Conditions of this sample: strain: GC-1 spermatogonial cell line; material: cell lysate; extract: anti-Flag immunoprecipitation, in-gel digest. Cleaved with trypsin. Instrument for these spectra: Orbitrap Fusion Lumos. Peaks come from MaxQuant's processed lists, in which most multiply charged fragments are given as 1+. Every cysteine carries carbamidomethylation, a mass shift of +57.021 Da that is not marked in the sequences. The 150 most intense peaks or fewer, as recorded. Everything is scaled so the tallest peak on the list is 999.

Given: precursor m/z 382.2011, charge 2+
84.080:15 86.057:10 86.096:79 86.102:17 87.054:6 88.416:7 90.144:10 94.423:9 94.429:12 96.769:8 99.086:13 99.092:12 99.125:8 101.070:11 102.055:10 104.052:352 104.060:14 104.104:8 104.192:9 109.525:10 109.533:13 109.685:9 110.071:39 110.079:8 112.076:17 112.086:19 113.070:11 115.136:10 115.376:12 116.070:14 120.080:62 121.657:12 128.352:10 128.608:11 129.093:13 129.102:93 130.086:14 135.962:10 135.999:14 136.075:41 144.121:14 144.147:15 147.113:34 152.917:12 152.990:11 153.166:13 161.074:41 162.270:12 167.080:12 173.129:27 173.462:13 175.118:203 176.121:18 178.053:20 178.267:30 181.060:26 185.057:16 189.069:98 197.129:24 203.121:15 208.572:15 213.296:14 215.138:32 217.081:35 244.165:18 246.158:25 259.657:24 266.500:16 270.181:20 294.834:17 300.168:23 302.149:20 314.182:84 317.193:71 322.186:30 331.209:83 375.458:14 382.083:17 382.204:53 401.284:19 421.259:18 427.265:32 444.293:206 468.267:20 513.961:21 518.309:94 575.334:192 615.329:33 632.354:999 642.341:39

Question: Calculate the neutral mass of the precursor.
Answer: By the relation M = (m/z − 1.00728) × 2, M is 762.388 Da.

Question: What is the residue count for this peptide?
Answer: 7 residues in total.

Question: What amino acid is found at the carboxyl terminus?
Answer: That is arginine (R).

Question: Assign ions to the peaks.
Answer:
175.118  y1
331.209  y3
444.293  y4
575.334  y5
632.354  y6
189.069  b2
314.182  y3-NH3
427.265  y4-NH3
615.329  y6-NH3
161.074  a2
382.204  p^2
270.181  int LGV
86.096  immonium L/I
104.052  immonium M
112.086  immonium R-NH3
176.121  y1 isotope

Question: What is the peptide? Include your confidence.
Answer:
#1 MGMLGVR: 0.99

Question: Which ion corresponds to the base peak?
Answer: The peak at m/z 632.354 is y6: the last 6 residues (GMLGVR), charge 1+.